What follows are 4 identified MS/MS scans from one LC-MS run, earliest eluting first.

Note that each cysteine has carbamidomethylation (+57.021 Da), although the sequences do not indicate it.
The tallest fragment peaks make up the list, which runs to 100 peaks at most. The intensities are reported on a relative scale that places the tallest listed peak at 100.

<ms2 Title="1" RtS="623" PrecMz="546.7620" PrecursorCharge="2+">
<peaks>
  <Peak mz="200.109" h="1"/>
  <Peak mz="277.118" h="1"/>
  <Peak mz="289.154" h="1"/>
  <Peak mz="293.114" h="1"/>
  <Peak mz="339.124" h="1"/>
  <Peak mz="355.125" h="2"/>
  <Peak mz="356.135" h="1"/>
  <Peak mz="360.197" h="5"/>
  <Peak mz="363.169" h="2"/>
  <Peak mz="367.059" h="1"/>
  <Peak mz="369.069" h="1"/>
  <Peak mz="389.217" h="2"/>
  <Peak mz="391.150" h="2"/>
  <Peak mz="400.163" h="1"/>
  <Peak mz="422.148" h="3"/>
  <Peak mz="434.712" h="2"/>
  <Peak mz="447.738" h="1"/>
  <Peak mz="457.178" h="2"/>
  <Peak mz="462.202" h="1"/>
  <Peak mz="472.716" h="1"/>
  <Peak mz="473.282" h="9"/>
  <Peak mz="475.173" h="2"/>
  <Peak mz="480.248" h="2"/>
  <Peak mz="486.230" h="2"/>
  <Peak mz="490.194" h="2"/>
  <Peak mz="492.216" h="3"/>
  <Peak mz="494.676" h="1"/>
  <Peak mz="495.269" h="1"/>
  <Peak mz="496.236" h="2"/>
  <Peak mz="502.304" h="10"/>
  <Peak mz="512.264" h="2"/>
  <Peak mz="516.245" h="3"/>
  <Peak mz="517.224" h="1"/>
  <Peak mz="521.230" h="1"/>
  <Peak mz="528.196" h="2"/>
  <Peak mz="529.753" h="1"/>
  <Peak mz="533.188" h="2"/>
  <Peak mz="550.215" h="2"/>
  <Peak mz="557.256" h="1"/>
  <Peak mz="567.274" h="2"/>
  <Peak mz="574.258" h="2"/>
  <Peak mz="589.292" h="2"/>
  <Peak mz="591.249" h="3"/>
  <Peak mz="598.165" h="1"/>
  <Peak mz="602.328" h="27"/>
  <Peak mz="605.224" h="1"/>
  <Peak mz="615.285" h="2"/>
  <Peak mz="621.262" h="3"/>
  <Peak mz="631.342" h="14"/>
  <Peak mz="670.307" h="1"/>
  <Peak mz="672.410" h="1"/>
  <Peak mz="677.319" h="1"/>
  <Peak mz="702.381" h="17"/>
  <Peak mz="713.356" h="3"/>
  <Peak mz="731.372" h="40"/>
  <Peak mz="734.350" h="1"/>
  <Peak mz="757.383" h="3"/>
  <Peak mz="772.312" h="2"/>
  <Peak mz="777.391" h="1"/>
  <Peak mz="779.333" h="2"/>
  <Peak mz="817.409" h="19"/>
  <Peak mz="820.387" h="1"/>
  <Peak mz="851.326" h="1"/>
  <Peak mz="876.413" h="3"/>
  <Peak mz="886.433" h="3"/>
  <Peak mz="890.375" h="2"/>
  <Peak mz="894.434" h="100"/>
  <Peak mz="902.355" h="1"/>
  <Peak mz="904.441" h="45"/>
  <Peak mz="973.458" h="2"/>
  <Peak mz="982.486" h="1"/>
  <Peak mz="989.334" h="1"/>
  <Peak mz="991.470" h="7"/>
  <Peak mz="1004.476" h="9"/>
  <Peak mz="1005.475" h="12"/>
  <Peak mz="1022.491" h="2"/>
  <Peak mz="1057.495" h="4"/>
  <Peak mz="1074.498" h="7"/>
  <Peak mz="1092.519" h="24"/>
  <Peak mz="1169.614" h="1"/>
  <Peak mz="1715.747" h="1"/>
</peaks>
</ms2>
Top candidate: TSSDAELVDR (0.99)
Ion assignments: 389.217 y3, 391.150 b4, 496.236 y9^2, 502.304 y4, 631.342 y5, 702.381 y6, 817.409 y7, 886.433 y8-18, 904.441 y8, 973.458 y9-18, 991.470 y9, 1092.519 precursor
Likely co-fragmented peptide: AQYEEIANR, 2+, precursor 547.27. Ions: 363.169 b3, 473.282 y4, 602.328 y5, 731.372 y6, 894.434 y7, 1022.491 y8

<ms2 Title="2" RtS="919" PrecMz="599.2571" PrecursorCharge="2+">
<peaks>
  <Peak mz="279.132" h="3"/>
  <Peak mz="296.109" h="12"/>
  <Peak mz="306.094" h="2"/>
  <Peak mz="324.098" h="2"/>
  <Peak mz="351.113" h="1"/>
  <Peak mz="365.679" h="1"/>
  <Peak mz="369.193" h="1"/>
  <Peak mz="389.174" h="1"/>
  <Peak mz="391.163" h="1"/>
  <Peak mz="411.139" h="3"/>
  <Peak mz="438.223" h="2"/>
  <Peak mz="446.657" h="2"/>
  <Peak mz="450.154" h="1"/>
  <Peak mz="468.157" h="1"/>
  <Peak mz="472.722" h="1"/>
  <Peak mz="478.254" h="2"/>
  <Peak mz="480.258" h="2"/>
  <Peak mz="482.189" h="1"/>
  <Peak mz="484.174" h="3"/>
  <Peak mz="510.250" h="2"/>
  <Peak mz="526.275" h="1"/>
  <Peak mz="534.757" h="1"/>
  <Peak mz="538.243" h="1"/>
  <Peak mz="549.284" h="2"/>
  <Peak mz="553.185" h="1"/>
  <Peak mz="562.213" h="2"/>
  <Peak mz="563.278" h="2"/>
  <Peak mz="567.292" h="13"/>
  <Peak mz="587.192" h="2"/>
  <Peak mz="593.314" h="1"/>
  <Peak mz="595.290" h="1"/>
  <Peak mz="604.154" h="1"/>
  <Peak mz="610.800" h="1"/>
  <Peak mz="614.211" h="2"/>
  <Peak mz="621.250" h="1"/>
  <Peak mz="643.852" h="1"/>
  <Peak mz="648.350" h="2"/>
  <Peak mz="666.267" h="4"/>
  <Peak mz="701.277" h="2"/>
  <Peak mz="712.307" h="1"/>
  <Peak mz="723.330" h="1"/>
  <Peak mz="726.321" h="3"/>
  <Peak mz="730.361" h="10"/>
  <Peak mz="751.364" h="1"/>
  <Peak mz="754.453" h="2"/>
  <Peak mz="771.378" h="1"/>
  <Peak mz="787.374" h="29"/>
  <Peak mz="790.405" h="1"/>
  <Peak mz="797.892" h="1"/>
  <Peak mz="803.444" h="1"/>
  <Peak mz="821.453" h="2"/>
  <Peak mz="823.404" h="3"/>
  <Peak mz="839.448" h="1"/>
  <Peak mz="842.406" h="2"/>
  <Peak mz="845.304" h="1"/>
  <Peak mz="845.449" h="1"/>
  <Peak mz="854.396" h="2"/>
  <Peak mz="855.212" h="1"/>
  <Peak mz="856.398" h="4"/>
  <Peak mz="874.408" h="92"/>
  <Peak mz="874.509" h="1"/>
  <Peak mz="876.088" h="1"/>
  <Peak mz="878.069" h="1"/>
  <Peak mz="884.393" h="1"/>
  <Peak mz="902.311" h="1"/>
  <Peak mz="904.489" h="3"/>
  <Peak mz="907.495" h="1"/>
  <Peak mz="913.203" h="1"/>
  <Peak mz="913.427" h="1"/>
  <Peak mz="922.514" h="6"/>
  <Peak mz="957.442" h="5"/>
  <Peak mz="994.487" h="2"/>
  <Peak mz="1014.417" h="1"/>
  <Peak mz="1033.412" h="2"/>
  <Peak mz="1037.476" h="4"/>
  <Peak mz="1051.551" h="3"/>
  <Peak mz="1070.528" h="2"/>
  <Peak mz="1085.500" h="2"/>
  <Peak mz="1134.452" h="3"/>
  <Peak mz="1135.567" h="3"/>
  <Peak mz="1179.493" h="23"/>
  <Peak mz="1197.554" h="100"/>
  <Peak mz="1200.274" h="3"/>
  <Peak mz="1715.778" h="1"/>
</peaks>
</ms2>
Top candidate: CYSGYSSAFR (0.99)
Taxon: Phytophthora nicotianae
Ion assignments: 296.109 a2, 306.094 b2-18, 324.098 b2, 365.679 y6^2, 411.139 b3, 468.157 b4, 480.258 y4, 549.284 y5-18, 567.292 y5, 730.361 y6, 787.374 y7, 856.398 y8-18, 874.408 y8, 1037.476 y9

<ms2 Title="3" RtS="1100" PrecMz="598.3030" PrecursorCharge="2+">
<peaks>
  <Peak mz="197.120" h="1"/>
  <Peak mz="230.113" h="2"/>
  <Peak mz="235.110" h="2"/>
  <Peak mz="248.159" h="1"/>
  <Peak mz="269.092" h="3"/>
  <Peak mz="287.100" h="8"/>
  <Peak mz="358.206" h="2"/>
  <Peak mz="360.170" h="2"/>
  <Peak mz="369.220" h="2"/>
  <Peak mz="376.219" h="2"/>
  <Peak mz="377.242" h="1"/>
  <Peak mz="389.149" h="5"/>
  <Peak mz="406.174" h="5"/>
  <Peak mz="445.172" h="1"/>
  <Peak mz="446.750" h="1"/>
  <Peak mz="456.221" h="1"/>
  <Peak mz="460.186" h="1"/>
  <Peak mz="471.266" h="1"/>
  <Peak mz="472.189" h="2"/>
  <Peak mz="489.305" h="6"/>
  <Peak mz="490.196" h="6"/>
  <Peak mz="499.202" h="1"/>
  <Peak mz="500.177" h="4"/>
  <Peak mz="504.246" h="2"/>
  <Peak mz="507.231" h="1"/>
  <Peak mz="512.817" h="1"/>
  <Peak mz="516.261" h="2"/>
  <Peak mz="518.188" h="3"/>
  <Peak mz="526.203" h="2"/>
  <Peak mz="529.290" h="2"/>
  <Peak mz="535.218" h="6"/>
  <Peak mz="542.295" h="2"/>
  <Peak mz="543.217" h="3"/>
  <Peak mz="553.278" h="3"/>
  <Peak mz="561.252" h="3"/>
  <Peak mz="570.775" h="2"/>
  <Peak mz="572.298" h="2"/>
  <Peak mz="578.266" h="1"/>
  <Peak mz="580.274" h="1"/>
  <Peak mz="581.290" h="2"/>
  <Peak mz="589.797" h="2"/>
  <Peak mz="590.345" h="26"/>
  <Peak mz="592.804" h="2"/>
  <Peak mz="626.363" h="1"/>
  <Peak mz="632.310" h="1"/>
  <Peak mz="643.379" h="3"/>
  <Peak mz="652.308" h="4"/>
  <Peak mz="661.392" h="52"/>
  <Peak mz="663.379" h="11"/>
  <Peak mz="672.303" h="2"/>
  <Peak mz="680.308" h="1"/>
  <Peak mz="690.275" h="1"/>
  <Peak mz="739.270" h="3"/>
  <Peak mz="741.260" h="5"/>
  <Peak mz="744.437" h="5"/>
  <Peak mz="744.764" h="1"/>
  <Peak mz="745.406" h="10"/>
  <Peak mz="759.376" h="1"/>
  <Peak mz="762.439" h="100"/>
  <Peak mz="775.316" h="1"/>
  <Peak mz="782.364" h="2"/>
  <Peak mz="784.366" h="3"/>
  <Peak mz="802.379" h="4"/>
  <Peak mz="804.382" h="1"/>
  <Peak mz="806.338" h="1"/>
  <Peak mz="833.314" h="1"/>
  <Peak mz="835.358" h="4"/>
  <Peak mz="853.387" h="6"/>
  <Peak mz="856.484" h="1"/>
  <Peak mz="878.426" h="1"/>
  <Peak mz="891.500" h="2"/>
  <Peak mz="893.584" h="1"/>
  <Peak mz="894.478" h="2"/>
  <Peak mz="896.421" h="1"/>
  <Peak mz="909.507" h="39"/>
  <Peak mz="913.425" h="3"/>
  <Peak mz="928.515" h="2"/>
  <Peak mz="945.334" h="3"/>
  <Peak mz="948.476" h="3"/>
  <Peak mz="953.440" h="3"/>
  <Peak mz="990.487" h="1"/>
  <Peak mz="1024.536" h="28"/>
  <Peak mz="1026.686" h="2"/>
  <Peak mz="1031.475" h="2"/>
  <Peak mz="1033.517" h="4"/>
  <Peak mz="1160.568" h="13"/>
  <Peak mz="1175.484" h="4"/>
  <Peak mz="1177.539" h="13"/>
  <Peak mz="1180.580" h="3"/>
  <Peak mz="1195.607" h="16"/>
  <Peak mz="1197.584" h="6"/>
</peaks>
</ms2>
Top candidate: GNDFTATLQTK (0.99)
Ion assignments: 230.113 int QT, 248.159 y2, 269.092 b3-18, 287.100 b3, 358.206 y3-18, 376.219 y3, 489.305 y4, 518.188 b5-17, 535.218 b5, 589.797 precursor-17^2, 643.379 y6-18, 661.392 y6, 690.275 b7-17, 745.406 y7-17, 762.439 y7, 802.379 b8-18, 891.500 y8-18, 909.507 y8, 1024.536 y9, 1031.475 b10-18, 1195.607 precursor

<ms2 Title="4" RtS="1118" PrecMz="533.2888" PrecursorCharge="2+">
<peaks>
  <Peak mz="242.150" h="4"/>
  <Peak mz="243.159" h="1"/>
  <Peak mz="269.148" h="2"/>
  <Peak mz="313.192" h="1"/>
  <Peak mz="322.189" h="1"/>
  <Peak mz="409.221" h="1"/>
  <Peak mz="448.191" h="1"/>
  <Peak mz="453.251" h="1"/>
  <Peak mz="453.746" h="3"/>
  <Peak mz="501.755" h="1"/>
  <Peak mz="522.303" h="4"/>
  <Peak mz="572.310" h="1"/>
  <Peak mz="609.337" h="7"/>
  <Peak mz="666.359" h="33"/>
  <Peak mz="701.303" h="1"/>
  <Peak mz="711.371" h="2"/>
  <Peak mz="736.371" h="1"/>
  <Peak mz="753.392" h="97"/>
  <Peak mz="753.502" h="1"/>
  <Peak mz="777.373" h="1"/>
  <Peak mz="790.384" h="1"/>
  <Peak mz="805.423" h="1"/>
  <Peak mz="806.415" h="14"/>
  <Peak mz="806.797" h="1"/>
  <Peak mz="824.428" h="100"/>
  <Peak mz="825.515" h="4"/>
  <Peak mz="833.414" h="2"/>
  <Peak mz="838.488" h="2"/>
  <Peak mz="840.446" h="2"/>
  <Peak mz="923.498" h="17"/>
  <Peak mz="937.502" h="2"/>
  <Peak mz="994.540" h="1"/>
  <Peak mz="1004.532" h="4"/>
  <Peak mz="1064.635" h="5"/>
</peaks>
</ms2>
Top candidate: AAVASGSLSFR (0.99)
Ion assignments: 242.150 b3, 313.192 b4, 322.189 y2, 409.221 y3, 453.251 y9-18^2, 522.303 y4, 609.337 y5, 666.359 y6, 736.371 y7-17, 753.392 y7, 806.415 y8-18, 824.428 y8, 923.498 y9, 994.540 y10

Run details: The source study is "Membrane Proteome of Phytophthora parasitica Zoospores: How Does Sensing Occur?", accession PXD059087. Species sampled: Phytophthora nicotianae. Sample conditions: material: zoospore flagella membrane fraction; time: zoospore stage; medium: V8 liquid medium, then 2% water agar for 7 days, zoospores released in water; extract: membrane-enriched (Mem-PER), SDS-PAGE gel band in-gel tryptic digest. The peptides result from digestion with trypsin. Instrument used: timsTOF Pro.